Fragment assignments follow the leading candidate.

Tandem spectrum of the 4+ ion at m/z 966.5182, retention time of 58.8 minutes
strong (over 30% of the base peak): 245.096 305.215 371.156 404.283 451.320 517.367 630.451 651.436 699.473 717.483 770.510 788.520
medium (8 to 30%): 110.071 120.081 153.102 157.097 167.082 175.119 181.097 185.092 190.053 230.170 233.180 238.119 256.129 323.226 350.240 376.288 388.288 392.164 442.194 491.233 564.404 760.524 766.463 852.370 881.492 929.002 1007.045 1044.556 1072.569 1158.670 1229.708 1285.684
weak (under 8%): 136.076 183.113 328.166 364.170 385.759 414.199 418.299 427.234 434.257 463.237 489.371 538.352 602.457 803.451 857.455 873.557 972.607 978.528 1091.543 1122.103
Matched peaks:
| m/z | ion |
|---|---|
| 451.320 | y1+ +K[TMTpro] |
| 564.404 | y2+ +L |
| 651.436 | y3+ +S |
| 766.463 | y4+ +N[Deamidated] |
| 881.492 | y5+ +D |
| 1044.556 | y6+ +Y |
| 803.451 | y8++ +EK[TMTpro] |
| 929.002 | y10++ +NH |
| 1007.045 | y12++ +GV |
| 1072.569 | y13++ +M |
| 1122.103 | y14++ +V |
| 404.283 | b1+ +[TMTpro]-V |
| 517.367 | b2+ +I |
| 630.451 | b3+ +I |
| 717.483 | b4+ +S |
| 788.520 | b5+ +A |
| 972.607 | b7+ +PS |
| 1158.670 | b9+ +AD |
| 1229.708 | b10+ +A |
| 699.473 | b4-H2O+ |
| 770.510 | b5-H2O+ |
| 376.288 | a1+ |
| 489.371 | a2+ |
| 602.457 | a3+ |
| 760.524 | a5+ |
| 157.097 | int. GV |
| 167.082 | int. PS-H2O |
| 185.092 | int. PS |
| 238.119 | int. SAP-H2O |
| 245.096 | int. PM[Oxidation] |
| 256.129 | int. SAP |
| 371.156 | int. PSAD |
| 392.164 | int. PM[Oxidation]F |
| 442.194 | int. PSADA |
| 491.233 | int. PM[Oxidation]FV |
| 110.071 | imm H |
| 120.081 | imm F |
| 136.076 | imm Y |
| 305.215 | intact tag |
Potential peptides:
* [TMTpro]-VIISAPSADAPM[Oxidation]FVMGVNHEK[TMTpro]YDN[Deamidated]SLK[TMTpro] | 0.95
Modified residues: a TMTpro tag on the N-terminus, oxidation on M12, a TMTpro tag on K21, deamidation on N24 and a TMTpro tag on K27
Calculated mass: 3862.0467 Da
Explained intensity: 81%
Bond coverage: 19 of 26
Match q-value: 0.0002
Protein: Glyceraldehyde-3-phosphate dehydrogenase (GAPDH, P04406)
Protein positions: 119-145
Protein's organism: Homo sapiens
Stretches of unproven order: P6-S7, A8-D9, P11-F13, G16-V17, N18-H19, E20-K21

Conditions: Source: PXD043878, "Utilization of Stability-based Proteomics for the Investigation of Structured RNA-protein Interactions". Sample organism: Homo sapiens. Conditions of this sample: strain: LNCaP; material: nuclear lysate. Digest: trypsin. Note that the data were acquired on Orbitrap Exploris 480 with HCD fragmentation.